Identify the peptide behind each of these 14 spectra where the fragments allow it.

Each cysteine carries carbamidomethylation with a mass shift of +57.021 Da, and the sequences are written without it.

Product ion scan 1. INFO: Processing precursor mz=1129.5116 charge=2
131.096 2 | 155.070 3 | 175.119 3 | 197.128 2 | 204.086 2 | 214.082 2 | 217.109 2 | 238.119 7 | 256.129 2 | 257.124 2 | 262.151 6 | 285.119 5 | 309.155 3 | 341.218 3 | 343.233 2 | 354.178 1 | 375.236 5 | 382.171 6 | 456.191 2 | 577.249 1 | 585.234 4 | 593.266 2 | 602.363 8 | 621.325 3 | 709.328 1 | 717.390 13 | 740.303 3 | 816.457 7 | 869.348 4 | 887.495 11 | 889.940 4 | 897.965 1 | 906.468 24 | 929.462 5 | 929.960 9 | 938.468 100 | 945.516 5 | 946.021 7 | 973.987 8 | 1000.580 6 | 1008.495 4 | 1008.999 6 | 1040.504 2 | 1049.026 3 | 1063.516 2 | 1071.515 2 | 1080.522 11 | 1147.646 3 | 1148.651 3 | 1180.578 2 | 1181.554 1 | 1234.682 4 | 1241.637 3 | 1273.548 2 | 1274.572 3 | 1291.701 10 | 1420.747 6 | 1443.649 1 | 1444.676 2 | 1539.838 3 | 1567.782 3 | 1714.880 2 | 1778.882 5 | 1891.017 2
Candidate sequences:
* SGS[Phospho]APPNM[Oxidation]EGSFLAVDNLLSR, 70%
* S[Phospho]GSAPPNM[Oxidation]EGSFLAVDNLLSR, 25%
The peaks do not settle the modification site.
Identified fragments for the first candidate: 938.47 is y17++, 906.47 is y17-CH4SO++, 717.39 is y6, 887.50 is y8, 1080.52 is p-H3PO4++, 1291.70 is y12, 929.96 is y17-NH3++, 602.36 is y5, 973.99 is y18++, 816.46 is y7, 1420.75 is y13, 1009.00 is y19-H3PO4++ iso1, 262.15 is y2, 382.17 is b5-H3PO4, 1000.58 is y9, 1778.88 is y16, 375.24 is y3, 285.12 is b4-H3PO4, 929.46 is y17-H2O++, 1008.50 is y19-H3PO4++, 1234.68 is y11, 585.23 is internal PPNM[Oxidation]E, 869.35 is b9-H3PO4, 889.94 is y16++, 1148.65 is y10 iso1, 175.12 is y1, 341.22 is internal NLL, 1147.65 is y10, 1567.78 is y14, 740.30 is b8-H3PO4, 309.16 is internal PPN, 1714.88 is y16-CH4SO, 593.27 is b7-H3PO4, 1444.68 is b15-H3PO4 iso1, 214.08 is b3-H3PO4, 1273.55 is b13-H3PO4, 456.19 is internal PPNM[Oxidation], 1443.65 is b15-H3PO4

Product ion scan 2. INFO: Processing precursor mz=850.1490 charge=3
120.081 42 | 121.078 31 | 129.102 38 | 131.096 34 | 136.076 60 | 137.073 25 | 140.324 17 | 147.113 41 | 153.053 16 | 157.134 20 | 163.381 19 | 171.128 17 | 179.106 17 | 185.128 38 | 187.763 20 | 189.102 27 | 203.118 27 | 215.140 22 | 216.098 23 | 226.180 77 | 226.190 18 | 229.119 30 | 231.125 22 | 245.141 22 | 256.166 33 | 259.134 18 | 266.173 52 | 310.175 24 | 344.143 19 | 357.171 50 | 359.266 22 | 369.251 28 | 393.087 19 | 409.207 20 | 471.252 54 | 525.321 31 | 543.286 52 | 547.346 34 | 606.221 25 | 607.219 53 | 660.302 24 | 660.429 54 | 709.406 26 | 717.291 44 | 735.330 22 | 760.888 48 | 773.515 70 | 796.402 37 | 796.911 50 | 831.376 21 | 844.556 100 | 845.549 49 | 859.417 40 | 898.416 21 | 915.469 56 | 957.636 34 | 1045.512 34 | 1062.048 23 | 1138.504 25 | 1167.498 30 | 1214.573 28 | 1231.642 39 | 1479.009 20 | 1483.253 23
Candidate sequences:
* LAALLM[Oxidation]ENKEYVEALALLSTLVK, 99%
Mods: oxidation on M6; Precursor error: +0.7 ppm; Share of listed intensity explained: 35%
Identified fragments: 844.56 is y8, 773.52 is y7, 136.08 is Y immonium, 660.43 is y6, 796.91 is b14++ iso1, 845.55 is y8 iso1, 760.89 is b13++, 147.11 is y1, 129.10 is y1-H2O, 185.13 is b2, 796.40 is b14++, 957.64 is y9, 547.35 is y5, 256.17 is b3, 369.25 is b4, 359.27 is y3, 157.13 is a2

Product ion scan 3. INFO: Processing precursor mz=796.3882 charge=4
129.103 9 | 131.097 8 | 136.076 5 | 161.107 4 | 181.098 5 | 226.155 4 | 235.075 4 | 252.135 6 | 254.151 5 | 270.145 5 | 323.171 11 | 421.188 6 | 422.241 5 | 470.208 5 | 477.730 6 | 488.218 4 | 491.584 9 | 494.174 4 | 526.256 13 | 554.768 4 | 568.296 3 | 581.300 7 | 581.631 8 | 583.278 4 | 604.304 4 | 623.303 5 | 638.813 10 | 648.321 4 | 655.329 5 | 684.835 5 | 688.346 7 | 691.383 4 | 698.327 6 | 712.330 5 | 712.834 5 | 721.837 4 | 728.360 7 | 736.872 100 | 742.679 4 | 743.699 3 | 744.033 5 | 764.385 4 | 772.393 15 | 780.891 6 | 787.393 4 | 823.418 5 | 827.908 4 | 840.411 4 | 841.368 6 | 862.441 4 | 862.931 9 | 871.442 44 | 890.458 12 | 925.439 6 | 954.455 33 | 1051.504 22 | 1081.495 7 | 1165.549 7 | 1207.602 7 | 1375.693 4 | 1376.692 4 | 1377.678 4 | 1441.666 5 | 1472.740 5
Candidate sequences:
* M[Oxidation]M[Oxidation]AQPHLIPGVSM[Oxidation]PTAPPLNPNNASHQQR, 99%
Mods: oxidation on M1, oxidation on M2 and oxidation on M13; Precursor error: +0.5 ppm; Share of listed intensity explained: 79%
Identified fragments: 736.87 is y13++, 871.44 is y16++, 954.46 is b8, 1051.50 is b9, 772.39 is y14++, 526.26 is b9++, 890.46 is b8-CH4SO, 638.81 is b12-H2O++, 862.93 is y16-NH3++, 491.58 is y13+++, 581.63 is y16+++ iso1, 1207.60 is b11, 688.35 is y12++, 581.30 is y16+++, 1165.55 is y10, 728.36 is y13-NH3++, 252.14 is internal PTA-H2O, 421.19 is b7++, 841.37 is b7, 477.73 is b8++, 422.24 is internal PPLN, 712.83 is b13-H2O++ iso1, 712.33 is b13-H2O++, 1472.74 is y13, 744.03 is y21+++ iso1, 1441.67 is b13, 655.33 is y5, 254.15 is internal PGV, 270.15 is internal PTA, 862.44 is y16-H2O++, 488.22 is internal PGVSM[Oxidation], 554.77 is b10++, 1377.68 is b13-CH4SO, 604.30 is b11++, 494.17 is b4, 1376.69 is y12 iso1, 583.28 is y10++, 840.41 is y7, 1375.69 is y12, 235.08 is internal SM[Oxidation], 743.70 is y21+++, 568.30 is y4

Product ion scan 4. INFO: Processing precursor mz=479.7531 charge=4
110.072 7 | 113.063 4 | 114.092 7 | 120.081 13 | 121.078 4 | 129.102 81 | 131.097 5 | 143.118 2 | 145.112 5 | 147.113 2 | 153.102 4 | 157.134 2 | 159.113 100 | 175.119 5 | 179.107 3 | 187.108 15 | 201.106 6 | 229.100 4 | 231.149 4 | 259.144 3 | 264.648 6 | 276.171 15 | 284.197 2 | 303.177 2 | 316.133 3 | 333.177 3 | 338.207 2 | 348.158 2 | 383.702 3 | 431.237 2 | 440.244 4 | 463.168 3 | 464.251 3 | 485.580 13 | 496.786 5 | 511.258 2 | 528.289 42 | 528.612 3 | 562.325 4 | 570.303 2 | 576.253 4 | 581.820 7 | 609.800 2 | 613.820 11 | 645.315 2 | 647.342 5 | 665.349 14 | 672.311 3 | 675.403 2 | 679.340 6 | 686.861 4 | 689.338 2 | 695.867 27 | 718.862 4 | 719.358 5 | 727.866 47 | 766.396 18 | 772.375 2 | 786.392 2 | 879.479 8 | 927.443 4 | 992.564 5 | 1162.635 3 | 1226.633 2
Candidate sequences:
* SVFKPMSM[Oxidation]LLTHPQQR, 98%
Mods: oxidation on M8; Precursor error: +1.3 ppm; Share of listed intensity explained: 73%
Identified fragments: 159.11 is a2, 727.87 is y12++, 528.29 is y4, 695.87 is y12-CH4SO++, 766.40 is y6, 276.17 is internal FK, 187.11 is b2, 665.35 is y5, 120.08 is F immonium, 485.58 is y12+++, 613.82 is y10++, 879.48 is y7, 110.07 is H immonium, 581.82 is y10-CH4SO++, 264.65 is y4++, 201.11 is internal PM-CO, 679.34 is y11++, 719.36 is y12-NH3++, 175.12 is y1, 992.56 is y8, 496.79 is y8++, 647.34 is y11-CH4SO++, 229.10 is internal PM, 718.86 is y12-H2O++, 576.25 is internal PMSM[Oxidation]L, 440.24 is y7++, 383.70 is y6++, 463.17 is internal PMSM[Oxidation], 316.13 is internal PMS, 1162.64 is y10-CH4SO, 333.18 is y5++, 431.24 is y3, 689.34 is internal PMSM[Oxidation]LL, 1226.63 is y10, 303.18 is y2, 511.26 is y4-NH3, 570.30 is y9++, 348.16 is internal SM[Oxidation]L

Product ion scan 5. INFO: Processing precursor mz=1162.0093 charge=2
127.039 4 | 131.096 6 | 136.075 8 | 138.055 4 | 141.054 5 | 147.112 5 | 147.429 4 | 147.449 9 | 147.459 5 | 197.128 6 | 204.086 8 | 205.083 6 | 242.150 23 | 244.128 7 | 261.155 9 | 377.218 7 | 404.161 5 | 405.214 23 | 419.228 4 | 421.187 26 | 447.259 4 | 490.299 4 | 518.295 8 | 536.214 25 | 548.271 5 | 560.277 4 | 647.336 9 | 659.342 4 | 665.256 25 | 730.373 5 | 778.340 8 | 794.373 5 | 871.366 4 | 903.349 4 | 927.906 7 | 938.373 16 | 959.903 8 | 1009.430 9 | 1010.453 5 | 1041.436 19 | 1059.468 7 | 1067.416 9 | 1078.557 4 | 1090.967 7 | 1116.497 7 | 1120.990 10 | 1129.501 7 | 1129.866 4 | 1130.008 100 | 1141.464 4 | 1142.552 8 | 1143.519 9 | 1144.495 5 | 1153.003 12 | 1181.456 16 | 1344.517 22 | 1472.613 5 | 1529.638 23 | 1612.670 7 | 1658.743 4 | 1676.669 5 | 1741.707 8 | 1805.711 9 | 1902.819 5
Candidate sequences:
* AAVYLEM[Oxidation]GKYNECIEDCNK, 99%
Mods: oxidation on M7; Precursor error: +3.2 ppm; Share of listed intensity explained: 80%
Identified fragments: 1130.01 is p-CH4SO++, 421.19 is y3, 536.21 is y4, 665.26 is y5, 405.21 is b4, 1529.64 is y12, 242.15 is b3, 1344.52 is y10, 1041.44 is y16++, 1181.46 is y9, 938.37 is y7, 1153.00 is p-H2O++, 1067.42 is y8, 647.34 is b6, 1009.43 is y16-CH4SO++, 1805.71 is y14, 261.16 is y2, 136.08 is Y immonium, 1741.71 is y14-CH4SO, 778.34 is y6, 518.30 is b5, 959.90 is y15++, 1142.55 is b10, 377.22 is a4, 927.91 is y15-CH4SO++, 1612.67 is y13-CH4SO, 1090.97 is y17++, 244.13 is y2-NH3, 1472.61 is y11, 1902.82 is b16, 404.16 is y3-NH3, 1676.67 is y13, 730.37 is b7-CH4SO, 147.11 is y1, 794.37 is b7, 447.26 is internal AVYL, 903.35 is y14++, 1658.74 is b14, 871.37 is y14-CH4SO++, 1078.56 is b10-CH4SO, 490.30 is a5

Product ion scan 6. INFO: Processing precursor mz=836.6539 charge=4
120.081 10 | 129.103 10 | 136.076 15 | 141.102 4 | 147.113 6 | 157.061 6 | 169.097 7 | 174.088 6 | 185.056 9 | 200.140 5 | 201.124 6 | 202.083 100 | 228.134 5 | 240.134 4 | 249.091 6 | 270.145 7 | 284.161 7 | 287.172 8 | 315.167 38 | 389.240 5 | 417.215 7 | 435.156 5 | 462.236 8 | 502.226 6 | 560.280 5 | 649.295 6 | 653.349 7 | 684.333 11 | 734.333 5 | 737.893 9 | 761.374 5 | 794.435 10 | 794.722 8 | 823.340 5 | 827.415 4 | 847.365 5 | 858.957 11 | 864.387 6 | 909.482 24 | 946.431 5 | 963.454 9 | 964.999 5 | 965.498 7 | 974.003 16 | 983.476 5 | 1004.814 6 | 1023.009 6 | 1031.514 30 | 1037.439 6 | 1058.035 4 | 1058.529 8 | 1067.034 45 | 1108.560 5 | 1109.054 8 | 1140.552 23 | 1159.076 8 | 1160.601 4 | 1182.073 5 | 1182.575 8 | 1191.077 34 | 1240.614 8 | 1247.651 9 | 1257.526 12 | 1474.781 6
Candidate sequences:
* SNIFSNSNVTM[Oxidation]ADETEINLSEEEKQKLEK, 99%
Mods: oxidation on M11; Precursor error: +2.7 ppm; Share of listed intensity explained: 79%
Identified fragments: 202.08 is b2, 1067.03 is y18++, 315.17 is b3, 1191.08 is y20++, 1031.51 is y17++, 909.48 is y15++, 1140.55 is y19++, 974.00 is y16++, 858.96 is y14++, 794.44 is y13++, 129.10 is y1-H2O, 120.08 is F immonium, 963.45 is b9, 737.89 is y12++, 185.06 is b2-NH3, 1247.65 is y10, 1159.08 is y20-CH4SO++, 462.24 is b4, 287.17 is a3, 1109.05 is y19-CH4SO++ iso1, 1182.58 is y20-H2O++ iso1, 1058.53 is y18-NH3++, 1240.61 is y21++, 965.50 is y16-NH3++, 201.12 is internal VT, 1474.78 is y12, 864.39 is b8, 249.09 is internal TM[Oxidation], 174.09 is a2, 1023.01 is y17-NH3++, 147.11 is y1, 946.43 is b9-NH3, 228.13 is internal NI, 200.14 is internal NI-CO, 435.16 is internal TM[Oxidation]AD, 847.37 is b8-NH3, 1182.07 is y20-H2O++, 389.24 is y3, 965.00 is y16-H2O++, 1108.56 is y19-CH4SO++, 1058.04 is y18-H2O++, 827.42 is y21+++

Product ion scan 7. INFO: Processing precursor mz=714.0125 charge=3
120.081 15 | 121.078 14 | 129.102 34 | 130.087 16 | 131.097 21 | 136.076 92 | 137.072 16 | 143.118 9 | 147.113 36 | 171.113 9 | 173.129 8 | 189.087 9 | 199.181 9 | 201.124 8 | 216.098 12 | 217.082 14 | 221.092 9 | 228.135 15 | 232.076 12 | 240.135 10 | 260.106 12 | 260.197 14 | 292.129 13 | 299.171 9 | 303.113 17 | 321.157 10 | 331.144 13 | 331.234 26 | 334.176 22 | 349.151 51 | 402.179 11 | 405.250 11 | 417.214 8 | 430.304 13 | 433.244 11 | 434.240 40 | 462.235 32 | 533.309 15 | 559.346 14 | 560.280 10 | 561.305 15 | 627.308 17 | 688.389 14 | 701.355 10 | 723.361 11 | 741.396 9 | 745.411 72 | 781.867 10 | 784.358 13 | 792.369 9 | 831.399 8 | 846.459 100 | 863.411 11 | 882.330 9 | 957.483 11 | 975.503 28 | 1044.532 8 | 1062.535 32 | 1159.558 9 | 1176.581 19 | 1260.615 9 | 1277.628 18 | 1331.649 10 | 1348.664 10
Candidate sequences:
* GAYGIVCAATNSETGEEVAIK, 99%
Mods: only the fixed ones; Precursor error: +0.1 ppm; Share of listed intensity explained: 79%
Identified fragments: 846.46 is y8, 136.08 is Y immonium, 745.41 is y7, 349.15 is b4, 434.24 is a5, 147.11 is y1, 129.10 is y1-H2O, 462.24 is b5, 1062.54 is y10, 975.50 is y9, 331.23 is y3, 334.18 is internal YGI, 1176.58 is y11, 1277.63 is y12, 303.11 is internal CAA, 130.09 is y1-NH3, 533.31 is a6, 561.31 is b6, 559.35 is y5, 260.20 is y2, 688.39 is y6, 217.08 is internal SE, 331.14 is b4-H2O, 430.30 is y4, 292.13 is b3, 232.08 is internal CA, 216.10 is internal TN, 260.11 is internal VC, 433.24 is internal YGIV, 863.41 is b9, 957.48 is y9-H2O, 402.18 is internal VCAA, 1348.66 is y13, 701.36 is y14-H2O++, 321.16 is a4, 221.09 is internal YG, 143.12 is internal GI-CO, 792.37 is b8, 1159.56 is y11-NH3, 171.11 is internal GI, 189.09 is internal SE-CO, 1044.53 is y10-H2O

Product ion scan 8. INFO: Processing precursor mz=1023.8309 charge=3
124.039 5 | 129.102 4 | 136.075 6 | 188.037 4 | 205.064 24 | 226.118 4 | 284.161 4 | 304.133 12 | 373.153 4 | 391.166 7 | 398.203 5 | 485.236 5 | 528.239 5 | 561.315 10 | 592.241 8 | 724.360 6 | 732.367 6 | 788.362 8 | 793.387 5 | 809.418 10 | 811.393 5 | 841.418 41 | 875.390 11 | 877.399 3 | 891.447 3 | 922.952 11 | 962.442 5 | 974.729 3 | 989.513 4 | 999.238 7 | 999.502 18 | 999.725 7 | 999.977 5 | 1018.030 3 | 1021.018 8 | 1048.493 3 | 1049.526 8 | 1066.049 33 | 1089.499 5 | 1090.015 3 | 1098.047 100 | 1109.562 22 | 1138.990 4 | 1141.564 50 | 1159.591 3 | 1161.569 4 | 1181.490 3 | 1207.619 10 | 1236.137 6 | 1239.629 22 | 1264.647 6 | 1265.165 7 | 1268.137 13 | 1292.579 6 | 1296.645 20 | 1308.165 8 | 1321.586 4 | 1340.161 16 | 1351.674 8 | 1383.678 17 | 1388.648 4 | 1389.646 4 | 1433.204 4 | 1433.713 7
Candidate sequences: no confident match

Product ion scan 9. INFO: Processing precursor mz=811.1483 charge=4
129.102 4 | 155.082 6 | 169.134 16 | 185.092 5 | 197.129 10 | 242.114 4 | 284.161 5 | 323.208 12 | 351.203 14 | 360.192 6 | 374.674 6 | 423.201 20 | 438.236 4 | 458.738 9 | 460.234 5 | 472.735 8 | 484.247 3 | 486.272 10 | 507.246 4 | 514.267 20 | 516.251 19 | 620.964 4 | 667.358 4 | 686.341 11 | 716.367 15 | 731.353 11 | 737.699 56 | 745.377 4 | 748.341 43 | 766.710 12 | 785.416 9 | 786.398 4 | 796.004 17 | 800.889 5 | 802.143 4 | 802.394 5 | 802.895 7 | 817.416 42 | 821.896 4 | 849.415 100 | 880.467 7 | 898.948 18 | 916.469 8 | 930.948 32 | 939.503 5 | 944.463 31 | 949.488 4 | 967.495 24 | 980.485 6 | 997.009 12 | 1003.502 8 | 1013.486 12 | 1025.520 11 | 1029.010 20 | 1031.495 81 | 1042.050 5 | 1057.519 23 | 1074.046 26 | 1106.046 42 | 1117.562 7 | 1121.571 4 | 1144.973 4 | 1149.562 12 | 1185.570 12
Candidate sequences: none found

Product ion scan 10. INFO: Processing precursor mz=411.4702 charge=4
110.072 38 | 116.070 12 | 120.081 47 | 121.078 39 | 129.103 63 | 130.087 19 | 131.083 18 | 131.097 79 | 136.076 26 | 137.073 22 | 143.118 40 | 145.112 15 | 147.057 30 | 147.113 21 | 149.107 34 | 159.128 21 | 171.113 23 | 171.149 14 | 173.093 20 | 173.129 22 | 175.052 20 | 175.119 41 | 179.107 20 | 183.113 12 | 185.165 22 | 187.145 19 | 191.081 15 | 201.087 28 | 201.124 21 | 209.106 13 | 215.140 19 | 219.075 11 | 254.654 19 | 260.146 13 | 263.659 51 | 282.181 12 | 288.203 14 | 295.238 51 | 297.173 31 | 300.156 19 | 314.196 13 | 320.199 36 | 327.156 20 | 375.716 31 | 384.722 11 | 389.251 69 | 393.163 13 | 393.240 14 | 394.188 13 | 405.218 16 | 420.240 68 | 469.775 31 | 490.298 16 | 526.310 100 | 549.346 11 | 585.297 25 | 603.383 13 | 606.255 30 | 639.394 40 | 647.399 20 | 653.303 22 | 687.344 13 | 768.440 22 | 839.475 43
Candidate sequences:
* M[Oxidation]NKSEVVAEIHTLR, 99%
Mods: oxidation on M1; Precursor error: +0.5 ppm; Share of listed intensity explained: 39%
Identified fragments: 526.31 is y4, 389.25 is y3, 420.24 is y7++, 263.66 is y4++, 839.48 is y7, 175.12 is y1, 639.39 is y5, 110.07 is H immonium, 320.20 is y5++, 469.78 is y8++, 375.72 is y6-H2O++, 606.26 is b5, 768.44 is y6, 300.16 is internal VAE, 254.65 is y4-H2O++, 288.20 is y2, 394.19 is b7-NH3++, 384.72 is y6++

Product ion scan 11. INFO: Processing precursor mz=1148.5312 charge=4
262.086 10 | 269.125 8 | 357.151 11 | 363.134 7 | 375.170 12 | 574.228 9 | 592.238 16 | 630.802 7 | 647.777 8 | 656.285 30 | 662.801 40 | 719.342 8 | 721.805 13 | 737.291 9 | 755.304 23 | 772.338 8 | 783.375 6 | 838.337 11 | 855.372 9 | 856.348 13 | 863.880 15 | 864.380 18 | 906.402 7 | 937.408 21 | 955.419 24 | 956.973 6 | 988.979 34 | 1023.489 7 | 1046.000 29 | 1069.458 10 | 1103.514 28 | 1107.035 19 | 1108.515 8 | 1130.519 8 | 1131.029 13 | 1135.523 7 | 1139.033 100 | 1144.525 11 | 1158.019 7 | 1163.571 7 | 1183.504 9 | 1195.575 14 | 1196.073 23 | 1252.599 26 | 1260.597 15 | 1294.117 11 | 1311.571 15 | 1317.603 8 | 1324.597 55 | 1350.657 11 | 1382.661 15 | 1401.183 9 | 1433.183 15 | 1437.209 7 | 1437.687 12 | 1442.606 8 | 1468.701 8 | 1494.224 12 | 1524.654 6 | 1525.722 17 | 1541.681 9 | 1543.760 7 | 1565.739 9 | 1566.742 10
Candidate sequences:
* M[Oxidation]GGTTQYTVNNQMVNATLM[Oxidation]NIADNPTNVQLPGM[Oxidation]YNKEENAR, 99%
Mods: oxidation on M1, oxidation on M19 and oxidation on M33; Precursor error: +1.6 ppm; Share of listed intensity explained: 81%
Identified fragments: 1139.03 is y20++, 1324.60 is y11, 662.80 is y11++, 988.98 is y17++, 1046.00 is y18++, 1103.51 is y19++, 1252.60 is y22++, 955.42 is b9, 755.30 is b7, 1196.07 is y21++ iso1, 937.41 is b9-H2O, 1107.04 is y20-CH4SO++, 1525.72 is y27++, 592.24 is b6, 1433.18 is y25++, 1260.60 is y11-CH4SO, 1382.66 is y24++, 1311.57 is b12, 1195.58 is y21++, 1131.03 is y20-NH3++ iso1, 856.35 is b8, 375.17 is internal LM[Oxidation]N, 1437.69 is y12, 1350.66 is y24-CH4SO++, 357.15 is internal NNQ, 838.34 is b8-H2O, 1069.46 is b10, 262.09 is b3, 1566.74 is y28-NH3++, 737.29 is b7-H2O, 1183.50 is b11, 1541.68 is b14, 1565.74 is y13, 574.23 is b6-H2O, 1401.18 is y25-CH4SO++, 1130.52 is y20-NH3++, 719.34 is y12++, 1442.61 is b13, 1468.70 is y26++, 1317.60 is y23-NH3++, 363.13 is b4, 630.80 is y11-CH4SO++, 1023.49 is y8, 1163.57 is y21-CH4SO++, 783.38 is y13++, 956.97 is y17-CH4SO++, 1524.65 is b14-NH3

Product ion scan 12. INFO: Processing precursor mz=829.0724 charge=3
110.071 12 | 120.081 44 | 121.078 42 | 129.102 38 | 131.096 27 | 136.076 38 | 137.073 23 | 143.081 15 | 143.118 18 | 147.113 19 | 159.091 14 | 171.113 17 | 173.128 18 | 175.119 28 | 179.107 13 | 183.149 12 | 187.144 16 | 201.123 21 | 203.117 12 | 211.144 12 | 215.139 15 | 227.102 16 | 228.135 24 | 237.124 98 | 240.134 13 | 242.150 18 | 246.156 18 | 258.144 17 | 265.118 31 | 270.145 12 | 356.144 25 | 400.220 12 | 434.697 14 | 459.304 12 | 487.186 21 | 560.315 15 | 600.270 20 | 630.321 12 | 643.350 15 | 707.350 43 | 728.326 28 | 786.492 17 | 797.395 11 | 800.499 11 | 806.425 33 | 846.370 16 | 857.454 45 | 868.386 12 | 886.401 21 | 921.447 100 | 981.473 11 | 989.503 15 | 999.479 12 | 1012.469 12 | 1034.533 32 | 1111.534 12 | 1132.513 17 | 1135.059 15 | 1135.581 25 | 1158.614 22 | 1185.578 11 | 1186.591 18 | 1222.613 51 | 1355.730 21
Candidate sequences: unidentified

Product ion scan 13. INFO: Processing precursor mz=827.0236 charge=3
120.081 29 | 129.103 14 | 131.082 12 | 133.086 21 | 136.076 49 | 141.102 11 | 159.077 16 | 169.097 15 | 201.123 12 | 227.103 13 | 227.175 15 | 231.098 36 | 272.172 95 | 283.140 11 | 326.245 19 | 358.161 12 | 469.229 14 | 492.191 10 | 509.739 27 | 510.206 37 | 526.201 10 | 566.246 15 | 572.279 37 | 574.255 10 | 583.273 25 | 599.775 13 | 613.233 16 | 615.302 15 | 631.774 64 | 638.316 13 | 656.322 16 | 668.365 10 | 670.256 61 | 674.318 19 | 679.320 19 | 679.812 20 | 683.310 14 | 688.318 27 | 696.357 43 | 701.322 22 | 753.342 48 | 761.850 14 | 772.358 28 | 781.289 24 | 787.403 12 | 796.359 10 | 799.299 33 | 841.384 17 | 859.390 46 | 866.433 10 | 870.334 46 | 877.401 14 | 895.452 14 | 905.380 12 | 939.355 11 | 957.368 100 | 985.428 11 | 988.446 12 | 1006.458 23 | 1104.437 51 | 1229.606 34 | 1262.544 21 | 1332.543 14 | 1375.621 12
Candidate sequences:
* M[Oxidation]KSM[Oxidation]PPSNLEDLFSAEGSSS[Phospho]PR, 90%
* M[Oxidation]KSM[Oxidation]PPSNLEDLFSAEGSS[Phospho]SPR, 5%
The peaks do not settle the modification site.
Mods: oxidation on M1, oxidation on M4 and phosphorylation on S20; Precursor error: +1.8 ppm; Share of listed intensity explained: 66%
Identified fragments for the first candidate: 957.37 is y9, 272.17 is y2, 631.77 is b11++, 670.26 is y6, 1104.44 is y10, 753.34 is b13-NH3++, 859.39 is y9-H3PO4, 870.33 is y8, 510.21 is b4, 572.28 is y6-H3PO4, 799.30 is y7, 120.08 is F immonium, 772.36 is y8-H3PO4, 509.74 is b9++, 688.32 is b12++, 781.29 is y7-H2O, 1006.46 is y10-H3PO4, 701.32 is y7-H3PO4, 1262.54 is b11, 841.38 is b8-CH4SO, 613.23 is y5, 159.08 is internal SA, 877.40 is a8, 1332.54 is y12, 761.85 is b13++, 638.32 is internal PPSNLE, 131.08 is internal SA-CO, 905.38 is b8, 1375.62 is b12, 358.16 is internal LED, 939.36 is y9-H2O, 985.43 is y18++, 796.36 is b14-H2O++, 492.19 is b4-H2O, 574.26 is b10++, 526.20 is y4

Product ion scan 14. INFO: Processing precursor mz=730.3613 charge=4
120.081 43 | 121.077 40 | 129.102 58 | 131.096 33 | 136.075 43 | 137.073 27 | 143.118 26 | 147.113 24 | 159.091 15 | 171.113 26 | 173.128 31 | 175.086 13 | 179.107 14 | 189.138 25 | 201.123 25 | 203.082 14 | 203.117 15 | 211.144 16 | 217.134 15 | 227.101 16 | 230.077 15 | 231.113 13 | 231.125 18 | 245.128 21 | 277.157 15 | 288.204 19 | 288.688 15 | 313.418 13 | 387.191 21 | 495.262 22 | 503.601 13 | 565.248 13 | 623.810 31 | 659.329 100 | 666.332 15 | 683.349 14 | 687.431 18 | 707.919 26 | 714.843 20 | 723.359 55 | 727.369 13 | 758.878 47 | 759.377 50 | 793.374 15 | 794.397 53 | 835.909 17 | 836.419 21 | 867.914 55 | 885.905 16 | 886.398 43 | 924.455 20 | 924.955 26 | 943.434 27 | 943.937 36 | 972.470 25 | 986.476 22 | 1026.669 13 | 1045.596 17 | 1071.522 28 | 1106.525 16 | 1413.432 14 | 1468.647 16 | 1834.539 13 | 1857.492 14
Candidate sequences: unidentified

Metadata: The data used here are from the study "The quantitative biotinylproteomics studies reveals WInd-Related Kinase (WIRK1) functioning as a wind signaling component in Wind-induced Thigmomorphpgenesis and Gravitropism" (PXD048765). The material is from Arabidopsis thaliana. Which instrument? Orbitrap Fusion Lumos.